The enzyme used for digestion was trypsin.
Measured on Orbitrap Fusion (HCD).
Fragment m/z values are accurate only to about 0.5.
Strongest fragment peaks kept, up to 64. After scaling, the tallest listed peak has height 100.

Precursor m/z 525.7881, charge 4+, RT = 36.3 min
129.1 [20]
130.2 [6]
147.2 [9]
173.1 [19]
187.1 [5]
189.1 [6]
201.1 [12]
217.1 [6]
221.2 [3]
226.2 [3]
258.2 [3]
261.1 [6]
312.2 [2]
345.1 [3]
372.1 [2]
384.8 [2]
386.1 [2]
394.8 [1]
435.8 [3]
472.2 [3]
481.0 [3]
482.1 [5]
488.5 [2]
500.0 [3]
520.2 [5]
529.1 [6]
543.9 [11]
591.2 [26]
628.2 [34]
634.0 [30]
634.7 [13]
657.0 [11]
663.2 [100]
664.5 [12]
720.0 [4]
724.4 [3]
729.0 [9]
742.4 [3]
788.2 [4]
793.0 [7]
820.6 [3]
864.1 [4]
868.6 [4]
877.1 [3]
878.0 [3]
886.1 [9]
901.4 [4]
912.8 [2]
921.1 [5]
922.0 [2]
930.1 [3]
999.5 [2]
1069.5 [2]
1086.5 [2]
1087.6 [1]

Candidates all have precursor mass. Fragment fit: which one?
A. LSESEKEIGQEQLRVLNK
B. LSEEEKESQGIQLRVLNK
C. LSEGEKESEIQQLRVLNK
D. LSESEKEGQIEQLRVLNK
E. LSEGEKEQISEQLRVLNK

Option E.

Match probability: 99%
Marked peaks: y1-H2O = 129.1, y1 = 147.2, a2 = 173.1, b2 = 201.1, y2 = 261.1, b3-H2O = 312.2, y7++ = 435.8, y9++ = 543.9, y15+++ or y10-H2O++ = 591.2, y16-H2O+++ = 628.2, y16+++ = 634.0, y17+++ = 663.2, y11++ = 664.5, y6-H2O = 724.4, y12++ = 729.0, y6 = 742.4, y13++ = 793.0, b15++ = 864.1, y15++ = 886.1, b8 = 901.4, y8 = 999.5, y9 = 1086.5, y9 M+1 = 1087.6